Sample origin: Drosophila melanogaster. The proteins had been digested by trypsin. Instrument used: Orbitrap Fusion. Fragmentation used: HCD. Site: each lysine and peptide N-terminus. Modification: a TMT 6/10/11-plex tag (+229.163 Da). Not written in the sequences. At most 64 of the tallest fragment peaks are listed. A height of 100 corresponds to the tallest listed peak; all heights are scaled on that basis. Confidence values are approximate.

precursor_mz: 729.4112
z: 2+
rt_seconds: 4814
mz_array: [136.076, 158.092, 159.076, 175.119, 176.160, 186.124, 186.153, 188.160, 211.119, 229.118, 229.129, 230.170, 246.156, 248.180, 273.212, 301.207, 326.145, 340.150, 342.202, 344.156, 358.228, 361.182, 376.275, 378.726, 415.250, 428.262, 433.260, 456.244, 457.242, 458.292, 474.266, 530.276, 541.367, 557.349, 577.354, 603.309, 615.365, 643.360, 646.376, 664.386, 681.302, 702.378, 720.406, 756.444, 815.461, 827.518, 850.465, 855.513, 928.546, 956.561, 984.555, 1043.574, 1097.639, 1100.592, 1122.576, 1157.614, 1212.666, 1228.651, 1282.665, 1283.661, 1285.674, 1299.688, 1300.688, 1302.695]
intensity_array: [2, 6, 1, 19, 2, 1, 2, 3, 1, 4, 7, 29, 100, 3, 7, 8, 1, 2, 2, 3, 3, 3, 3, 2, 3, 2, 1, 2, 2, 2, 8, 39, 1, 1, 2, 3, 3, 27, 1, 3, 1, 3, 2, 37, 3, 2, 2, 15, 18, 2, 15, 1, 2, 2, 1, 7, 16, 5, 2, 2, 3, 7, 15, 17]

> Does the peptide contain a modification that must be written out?
The answer is no.

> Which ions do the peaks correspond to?
175.119	y1 +R
246.156	y2 +A
361.182	y3 +D
474.266	y4 +L
603.309	y5 +E
702.378	y6 +V
815.461	y7 +L
928.546	y8 +L
1043.574	y9 +D
1100.592	y10 +G
1157.614	y11 +G
301.207	b1 +A
358.228	b2 +G
415.250	b3 +G
530.276	b4 +D
643.360	b5 +L
756.444	b6 +L
855.513	b7 +V
984.555	b8 +E
1097.639	b9 +L
1212.666	b10 +D
158.092	y1-NH3
229.129	y2-NH3
344.156	y3-NH3
457.242	y4-NH3
273.212	a1
615.365	a5
827.518	a7
956.561	a8
720.406	prec-H2O++
229.118	internal-DL
342.202	internal-DLL
230.170	cleaved tag

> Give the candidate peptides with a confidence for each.
1. AGGDLLVELDAR: confident

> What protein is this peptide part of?
A-kinase anchor protein 200 (Akap200, Q9VLL3), residues 703 to 714.

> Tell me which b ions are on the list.
b1, b2, b3, b4, b5, b6, b7, b8, b9 and b10.

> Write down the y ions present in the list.
y1, y2, y3, y4, y5, y6, y7, y8, y9, y10 and y11.

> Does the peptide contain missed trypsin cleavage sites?
Zero.